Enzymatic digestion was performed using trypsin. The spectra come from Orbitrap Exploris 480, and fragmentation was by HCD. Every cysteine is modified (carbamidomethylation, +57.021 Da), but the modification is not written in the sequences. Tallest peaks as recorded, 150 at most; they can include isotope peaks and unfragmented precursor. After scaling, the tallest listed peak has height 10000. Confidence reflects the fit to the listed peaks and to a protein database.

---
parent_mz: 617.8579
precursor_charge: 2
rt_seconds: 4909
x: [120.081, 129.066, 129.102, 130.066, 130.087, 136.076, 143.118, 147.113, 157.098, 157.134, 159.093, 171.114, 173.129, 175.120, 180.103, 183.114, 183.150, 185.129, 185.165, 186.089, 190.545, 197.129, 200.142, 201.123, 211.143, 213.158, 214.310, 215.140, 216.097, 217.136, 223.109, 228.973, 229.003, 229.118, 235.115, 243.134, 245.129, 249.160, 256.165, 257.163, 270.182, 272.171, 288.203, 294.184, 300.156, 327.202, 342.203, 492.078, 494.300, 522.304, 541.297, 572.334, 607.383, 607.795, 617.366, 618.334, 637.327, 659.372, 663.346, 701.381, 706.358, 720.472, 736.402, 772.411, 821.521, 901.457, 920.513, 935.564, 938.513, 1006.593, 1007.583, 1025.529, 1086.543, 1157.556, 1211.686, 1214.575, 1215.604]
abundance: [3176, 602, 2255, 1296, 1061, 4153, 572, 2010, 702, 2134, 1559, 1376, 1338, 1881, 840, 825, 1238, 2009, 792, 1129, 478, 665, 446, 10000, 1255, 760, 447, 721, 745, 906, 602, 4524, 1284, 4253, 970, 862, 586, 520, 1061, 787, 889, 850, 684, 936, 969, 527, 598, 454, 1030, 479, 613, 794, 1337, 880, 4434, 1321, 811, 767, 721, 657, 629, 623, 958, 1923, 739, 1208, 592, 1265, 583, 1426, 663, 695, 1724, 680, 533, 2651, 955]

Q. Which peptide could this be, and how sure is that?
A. DLANTILSLFK
Match probability: 99%

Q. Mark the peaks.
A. immonium F at 120.08, y1-H2O at 129.10, y1-NH3 at 130.09, y1 at 147.11, a2 at 201.12, b2 at 229.12, y2 at 294.18, b3 at 300.16, y4 at 494.30, y5 at 607.38, y6 at 720.47, y7 at 821.52, y8 at 935.56, y9 at 1006.59
Probably mixed in: VGVLGVIGAGQEAEFHIR, charge 3, m/z 618.01; its peaks: b2 at 157.10, y1 at 175.12, b3 at 256.17, y2 at 288.20, y4 at 572.33, y5 at 701.38, y6 at 772.41, y7 at 901.46, y9 at 1086.54